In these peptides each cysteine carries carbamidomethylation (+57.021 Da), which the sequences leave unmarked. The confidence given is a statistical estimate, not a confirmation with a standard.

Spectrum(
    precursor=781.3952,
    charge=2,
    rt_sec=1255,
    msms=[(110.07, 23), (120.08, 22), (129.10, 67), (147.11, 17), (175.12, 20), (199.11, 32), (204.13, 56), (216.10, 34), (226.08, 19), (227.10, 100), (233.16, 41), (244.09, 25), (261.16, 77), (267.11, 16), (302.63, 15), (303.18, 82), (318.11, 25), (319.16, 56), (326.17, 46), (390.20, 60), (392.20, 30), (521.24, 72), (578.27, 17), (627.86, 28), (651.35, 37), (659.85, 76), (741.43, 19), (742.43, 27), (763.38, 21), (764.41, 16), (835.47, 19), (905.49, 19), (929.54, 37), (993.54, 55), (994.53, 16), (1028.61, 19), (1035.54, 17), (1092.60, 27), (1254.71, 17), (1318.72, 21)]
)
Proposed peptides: {"NEPEVGTAIAASM[+15.9949]KK": "high, 90%"}
Modifications: oxidation on M13
Monoisotopic mass: 1560.7818 Da
Error: -3.8 ppm
Intensity explained: 38%
Backbone bonds with an ion: 6 of 14
Protein match: Aldo keto reductase family 1 member B4 (EmuJ_000156400, A0A087VZW9)
Residues: 81-95
Taxon: Echinococcus multilocularis
Order not fixed by the main ion series: N1-E2, P3-E4, G6-T7, A8-I9, A10-K14
Peaks accounted for: 129.10 = y1-H2O | 147.11 = y1 | 216.10 = a2 | 226.08 = b2-H2O | 244.09 = b2 | 326.17 = internal-PEV | 627.86 = y13-CH4SO^2 | 651.35 = y6 | 659.85 = y13^2 | 835.47 = y8 | 929.54 = y10-CH4SO | 993.54 = y10 | 1028.61 = y11-CH4SO | 1092.60 = y11 | 1254.71 = y13-CH4SO | 1318.72 = y13

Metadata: This sample is of Echinococcus multilocularis origin. Recorded for this sample: material: metacestode vesicle tissue; method: nanoLC C18, Q Exactive, data-dependent label-free. Protein digestion was performed with trypsin. Spectra were acquired by HCD fragmentation.